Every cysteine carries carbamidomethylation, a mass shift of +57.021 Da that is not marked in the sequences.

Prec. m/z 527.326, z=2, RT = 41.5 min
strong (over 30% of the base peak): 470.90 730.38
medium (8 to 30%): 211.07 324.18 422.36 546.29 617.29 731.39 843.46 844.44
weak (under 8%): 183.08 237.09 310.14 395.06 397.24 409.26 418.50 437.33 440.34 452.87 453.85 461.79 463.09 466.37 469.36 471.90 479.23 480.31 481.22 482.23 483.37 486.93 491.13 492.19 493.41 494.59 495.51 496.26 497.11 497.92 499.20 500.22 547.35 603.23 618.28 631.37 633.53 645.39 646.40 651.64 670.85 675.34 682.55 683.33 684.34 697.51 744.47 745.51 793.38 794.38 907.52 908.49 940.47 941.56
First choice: LPIIAHVYK
Certainty: high
Mods: none; Formula: C52H84N12O11; Intensity explained: 71%; Cleavages seen: 8 of 8; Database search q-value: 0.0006; Observed mass: 1052.637 Da
Fragment annotation:
183.08,a2
211.07,b2
310.14,y2
324.18,b3
422.36,y7^2
437.33,b4
470.90,y8^2
480.31,a5
546.29,y4
547.35,y4 isotope
617.29,y5
618.28,y5 isotope
645.39,b6
730.38,y6
731.39,y6 isotope
744.47,b7
745.51,b7 isotope
843.46,y7
844.44,y7 isotope
907.52,b8
908.49,b8 isotope
940.47,y8
941.56,y8 isotope

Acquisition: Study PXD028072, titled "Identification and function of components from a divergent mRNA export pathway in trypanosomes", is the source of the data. The sample comes from Trypanosoma cruzi Dm28c. The sample: strain: Dm28c; treatment: pull-down bait TcSub2. Proteins were proteolysed with trypsin. MS used: LTQ Orbitrap XL ETD. The fragment scans are low resolution (about ±0.5 m/z).